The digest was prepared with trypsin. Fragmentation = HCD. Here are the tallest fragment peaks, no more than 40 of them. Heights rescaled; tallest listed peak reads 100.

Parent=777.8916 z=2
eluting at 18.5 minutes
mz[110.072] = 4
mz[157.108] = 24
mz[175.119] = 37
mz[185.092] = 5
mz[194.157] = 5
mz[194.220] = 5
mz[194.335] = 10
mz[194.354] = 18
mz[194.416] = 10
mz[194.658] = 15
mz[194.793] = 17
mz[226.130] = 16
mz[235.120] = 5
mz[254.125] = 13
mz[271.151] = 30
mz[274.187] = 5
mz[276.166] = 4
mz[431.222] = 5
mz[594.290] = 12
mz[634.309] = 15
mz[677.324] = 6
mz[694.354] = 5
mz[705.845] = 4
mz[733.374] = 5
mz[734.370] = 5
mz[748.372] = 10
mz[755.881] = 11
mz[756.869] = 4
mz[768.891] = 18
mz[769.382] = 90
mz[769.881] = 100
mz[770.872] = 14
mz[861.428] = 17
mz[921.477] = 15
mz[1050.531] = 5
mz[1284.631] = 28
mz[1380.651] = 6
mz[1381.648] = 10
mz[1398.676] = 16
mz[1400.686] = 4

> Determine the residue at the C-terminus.
Arginine (R).

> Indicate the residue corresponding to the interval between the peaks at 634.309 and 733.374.
For a gap of 99.065, the match is valine (V), with residue mass 99.068.

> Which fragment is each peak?
175.119 → y1+ +R
276.166 → y2+ +T
694.354 → y6+
921.477 → y8+ +VQ
1050.531 → y9+ +E
594.290 → y10++ +H
1284.631 → y11+ +P
1398.676 → y12+ +N
271.151 → b2+ +RN
634.309 → b5+ +PHE
733.374 → b6+ +V
861.428 → b7+ +Q
431.222 → b7++
1380.651 → b12+
157.108 → y1-H2O+
677.324 → y6-NH3+
1381.648 → y12-NH3+
254.125 → b2-NH3+
768.891 → prec-H2O++
769.382 → prec-NH3++
185.092 → int(PS)
235.120 → int(PH)
110.072 → H immonium
769.881 → prec-NH3++ 13C

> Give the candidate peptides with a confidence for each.
RNPHEVQPSYATR, probability 99%

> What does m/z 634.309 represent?
m/z 634.309 is b5+: the first 5 residues (RNPHE), charge 1+.